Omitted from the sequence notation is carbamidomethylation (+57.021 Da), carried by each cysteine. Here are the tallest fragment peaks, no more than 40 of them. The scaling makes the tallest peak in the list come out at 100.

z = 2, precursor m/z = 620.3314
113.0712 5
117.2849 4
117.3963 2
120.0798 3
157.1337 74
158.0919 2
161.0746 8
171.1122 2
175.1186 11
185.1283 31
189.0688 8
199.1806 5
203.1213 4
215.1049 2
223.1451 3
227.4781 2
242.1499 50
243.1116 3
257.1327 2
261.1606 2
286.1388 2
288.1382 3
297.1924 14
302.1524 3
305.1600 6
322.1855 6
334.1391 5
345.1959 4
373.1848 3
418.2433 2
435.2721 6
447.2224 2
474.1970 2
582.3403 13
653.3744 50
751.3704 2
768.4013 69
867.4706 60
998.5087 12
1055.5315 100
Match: ALGMVDAFIFR
Estimated probability: 0.99
Close rivals: none
Calculated mass: 1238.6482 Da | Precursor error: +0.1 ppm | Measured neutral mass: 1238.648 Da | Order not shown by the fragments: A1-L2
Annotation:
113.0712 5 unassigned
117.2849 4 unassigned
117.3963 2 unassigned
120.0798 3 Imm-F
157.1337 74 a(2)
158.0919 2 y(1)-NH3
161.0746 8 internal GM-CO
171.1122 2 internal LG
175.1186 11 y(1)
185.1283 31 b(2)
189.0688 8 internal GM
199.1806 5 unassigned
203.1213 4 unassigned
215.1049 2 unassigned
223.1451 3 unassigned
227.4781 2 unassigned
242.1499 50 b(3)
243.1116 3 unassigned
257.1327 2 unassigned
261.1606 2 internal FI
286.1388 2 internal VDA
288.1382 3 internal GMV
297.1924 14 unassigned
302.1524 3 internal LGM
305.1600 6 y(2)-NH3
322.1855 6 y(2)
334.1391 5 internal DAF
345.1959 4 a(4)
373.1848 3 b(4)
418.2433 2 y(3)-NH3
435.2721 6 y(3)
447.2224 2 internal DAFI
474.1970 2 unassigned
582.3403 13 y(4)
653.3744 50 y(5)
751.3704 2 y(6)-NH3
768.4013 69 y(6)
867.4706 60 y(7)
998.5087 12 y(8)
1055.5315 100 y(9)

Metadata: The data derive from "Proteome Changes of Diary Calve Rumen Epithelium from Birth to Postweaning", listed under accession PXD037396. Organism(s): Bos taurus. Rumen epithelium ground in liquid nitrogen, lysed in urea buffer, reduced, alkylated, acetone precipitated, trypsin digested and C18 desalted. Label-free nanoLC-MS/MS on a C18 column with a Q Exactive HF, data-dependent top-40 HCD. Recorded for this sample: strain: Holstein; material: rumen epithelium. The protein sample was treated with trypsin for digestion. Data were collected with HCD fragmentation on Q Exactive HF.